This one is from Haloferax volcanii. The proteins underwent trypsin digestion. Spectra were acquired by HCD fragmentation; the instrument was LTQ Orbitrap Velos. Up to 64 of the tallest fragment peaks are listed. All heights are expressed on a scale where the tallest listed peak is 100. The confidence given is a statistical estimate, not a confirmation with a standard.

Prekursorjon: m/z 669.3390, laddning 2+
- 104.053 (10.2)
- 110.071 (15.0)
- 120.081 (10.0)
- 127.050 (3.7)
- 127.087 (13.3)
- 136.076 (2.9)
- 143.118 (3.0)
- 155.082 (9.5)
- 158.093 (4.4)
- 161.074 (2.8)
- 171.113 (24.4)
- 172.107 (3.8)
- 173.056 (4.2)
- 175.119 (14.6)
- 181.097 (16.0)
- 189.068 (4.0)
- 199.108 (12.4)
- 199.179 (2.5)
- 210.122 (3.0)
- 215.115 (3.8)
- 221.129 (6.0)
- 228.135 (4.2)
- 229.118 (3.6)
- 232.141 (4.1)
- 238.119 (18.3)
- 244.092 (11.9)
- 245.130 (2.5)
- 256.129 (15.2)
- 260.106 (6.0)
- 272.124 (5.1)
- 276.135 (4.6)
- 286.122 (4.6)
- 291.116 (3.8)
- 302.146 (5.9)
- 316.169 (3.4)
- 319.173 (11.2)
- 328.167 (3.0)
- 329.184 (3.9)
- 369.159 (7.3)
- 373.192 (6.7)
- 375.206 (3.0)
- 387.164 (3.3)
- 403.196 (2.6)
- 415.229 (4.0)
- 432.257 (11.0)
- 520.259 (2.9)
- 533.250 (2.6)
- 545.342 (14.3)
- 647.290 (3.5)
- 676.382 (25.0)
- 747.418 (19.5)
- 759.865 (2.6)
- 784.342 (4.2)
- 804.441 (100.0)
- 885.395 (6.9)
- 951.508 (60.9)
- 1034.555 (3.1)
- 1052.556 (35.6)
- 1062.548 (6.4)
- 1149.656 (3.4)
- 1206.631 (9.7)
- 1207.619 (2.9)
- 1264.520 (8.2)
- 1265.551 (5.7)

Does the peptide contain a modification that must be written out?
No.

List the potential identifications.
MGPTFGAMLLSGR
Est. probability: 99%
Other possibilities: none close

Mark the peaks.
imm. M	104.053
imm. F	120.081
internal GP-CO	127.087
internal GP	155.082
y1-NH3	158.093
a2	161.074
internal PT-CO	171.113
y1	175.119
internal PT-H2O	181.097
b2	189.068
internal PT	199.108
y2-NH3	215.115
y2	232.141
internal GPT-H2O	238.119
internal ML	245.130
internal GPT	256.129
internal GAM	260.106
internal FGA	276.135
b3	286.122
y3-NH3	302.146
internal AML	316.169
y3	319.173
b4-H2O	369.159
internal GAML	373.192
internal GPTF	403.196
y4-NH3	415.229
y4	432.257
y5	545.342
y6	676.382
y7	747.418
y8	804.441
y9	951.508
y10-H2O	1034.555
y10	1052.556
y12	1206.631
Apparently also in the isolation window: GDVAGDIIDTYTHNWGDR (3+), giving b2 173.056, b3 272.124, y4 533.250, y5 647.290, y7 885.395